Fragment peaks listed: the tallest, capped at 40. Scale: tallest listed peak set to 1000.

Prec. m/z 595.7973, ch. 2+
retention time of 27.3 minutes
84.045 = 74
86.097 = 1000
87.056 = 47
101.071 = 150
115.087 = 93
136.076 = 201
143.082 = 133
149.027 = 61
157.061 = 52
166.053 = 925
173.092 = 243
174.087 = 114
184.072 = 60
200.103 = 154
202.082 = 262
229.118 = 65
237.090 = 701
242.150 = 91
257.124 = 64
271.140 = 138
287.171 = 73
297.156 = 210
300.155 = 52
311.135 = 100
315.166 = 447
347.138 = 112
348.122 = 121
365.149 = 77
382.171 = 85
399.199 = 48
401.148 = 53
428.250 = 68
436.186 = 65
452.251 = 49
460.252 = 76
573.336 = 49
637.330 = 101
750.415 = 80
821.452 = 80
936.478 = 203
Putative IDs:
  NSILQQAAQAM[Oxidation] (confident)
Formula: C48H83N15O18S
Mass error: +3.3 ppm
Explained intensity: 81%
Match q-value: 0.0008
From protein: Flagellin (fla, L7VMT1)
Stretches of unproven order: N1-S2, Q5-A7
Fragment matches: 84.05 imm. Q-NH3; 86.10 imm. L/I; 87.06 a(1); 101.07 imm. Q; 115.09 AA-CO internal; 143.08 AA internal; 166.05 y(1); 173.09 y(2)-CH4SO; 174.09 a(2); 184.07 b(2)-H2O; 200.10 QA internal; 202.08 b(2); 237.09 y(2); 242.15 LQ internal; 257.12 QQ internal; 271.14 QAA internal; 287.17 a(3); 297.16 b(3)-H2O; 315.17 b(3); 347.14 y(3)-H2O; 348.12 y(3)-NH3; 365.15 y(3); 399.20 QQAA internal; 428.25 b(4); 436.19 y(4)

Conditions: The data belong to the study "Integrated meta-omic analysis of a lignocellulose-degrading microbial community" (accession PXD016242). The peptides result from digestion with trypsin. MS instrument: Q Exactive | fragmentation: HCD.